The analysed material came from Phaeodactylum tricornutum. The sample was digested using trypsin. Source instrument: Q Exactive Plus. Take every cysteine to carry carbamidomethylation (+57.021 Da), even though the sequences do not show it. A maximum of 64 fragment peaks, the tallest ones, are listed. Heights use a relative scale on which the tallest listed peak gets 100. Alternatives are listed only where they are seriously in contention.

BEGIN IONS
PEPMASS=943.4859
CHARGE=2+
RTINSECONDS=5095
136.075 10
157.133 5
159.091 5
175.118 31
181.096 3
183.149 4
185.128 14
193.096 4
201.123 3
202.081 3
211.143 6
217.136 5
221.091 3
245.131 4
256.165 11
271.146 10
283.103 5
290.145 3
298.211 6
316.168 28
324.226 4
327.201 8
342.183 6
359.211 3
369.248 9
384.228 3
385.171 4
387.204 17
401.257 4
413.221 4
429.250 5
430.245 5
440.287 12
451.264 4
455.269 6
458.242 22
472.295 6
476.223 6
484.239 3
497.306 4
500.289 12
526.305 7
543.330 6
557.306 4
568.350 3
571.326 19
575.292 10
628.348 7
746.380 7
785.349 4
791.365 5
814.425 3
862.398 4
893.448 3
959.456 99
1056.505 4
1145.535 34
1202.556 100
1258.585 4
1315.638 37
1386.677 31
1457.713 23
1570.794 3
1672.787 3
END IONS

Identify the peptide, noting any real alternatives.
LAMLAALGWPASEVWDR
How sure: very high, 99%
Runners-up: none close

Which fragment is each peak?
y10 = 1202.556; y8 = 959.456; y11 = 1315.638; y9 = 1145.535; y12 = 1386.677; y1 = 175.118; b3 = 316.168; y13 = 1457.713; b6 = 571.326; internal AMLA = 387.204; b2 = 185.128; b5 = 500.289; internal LAA = 256.165; y4 = 575.292; internal LAAL = 369.248; a6 = 543.330; y3 = 476.223; a5 = 472.295; y6 = 791.365; a2 = 157.133; Imm-W = 159.091; b4 = 429.250; internal ML-CO = 217.136; internal PASE = 385.171; internal ML = 245.131; y7 = 862.398; a4 = 401.257; y14 = 1570.794; y2 = 290.145; internal PASEV = 484.239

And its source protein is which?
Protein fucoxanthin chlorophyll a/c protein (Lhcr10, B7GCV9), residues 93 to 109.

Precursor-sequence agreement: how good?
The m/z calculates to 943.4851, so the error is +0.9 ppm.